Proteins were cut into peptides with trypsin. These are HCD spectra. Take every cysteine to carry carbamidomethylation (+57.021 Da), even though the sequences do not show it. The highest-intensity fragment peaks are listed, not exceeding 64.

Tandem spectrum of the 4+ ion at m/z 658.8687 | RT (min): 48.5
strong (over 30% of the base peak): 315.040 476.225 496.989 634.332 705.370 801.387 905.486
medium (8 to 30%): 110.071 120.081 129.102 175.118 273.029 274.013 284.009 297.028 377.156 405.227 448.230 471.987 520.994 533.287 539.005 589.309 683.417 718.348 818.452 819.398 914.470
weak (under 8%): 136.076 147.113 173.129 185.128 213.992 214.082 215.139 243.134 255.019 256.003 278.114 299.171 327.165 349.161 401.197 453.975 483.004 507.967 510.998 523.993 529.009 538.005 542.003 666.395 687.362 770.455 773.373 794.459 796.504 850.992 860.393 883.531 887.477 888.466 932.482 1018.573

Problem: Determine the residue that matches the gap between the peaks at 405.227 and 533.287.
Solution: Delta = 128.060; match: glutamine (Q) (residue mass 128.059).

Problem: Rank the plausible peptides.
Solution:
- (-17.03)-QQHVIETLIGKKQQISLATQMVR: 0.99

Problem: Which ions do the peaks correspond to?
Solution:
* 705.370 = y6+
* 905.486 = y8+
* 801.387 = b7-H2O+
* 476.225 = b4+
* 634.332 = y5+
* 377.156 = b3+
* 589.309 = b5+
* 818.452 = y7+
* 914.470 = b8-H2O+
* 718.348 = b6+
* 819.398 = b7+
* 533.287 = y4+
* 448.230 = a4+
* 175.118 = y1+
* 405.227 = y3+
* 110.071 = imm H
* 1018.573 = y9+
* 850.992 = y15++
* 932.482 = b8+
* 794.459 = y14++
* 887.477 = y8-H2O+
* 215.139 = internal TL
* 687.362 = y6-H2O+
* 185.128 = internal LA
* 401.197 = b7-H2O++
* 243.134 = internal IE
* 888.466 = y8-NH3+
* 349.161 = a3+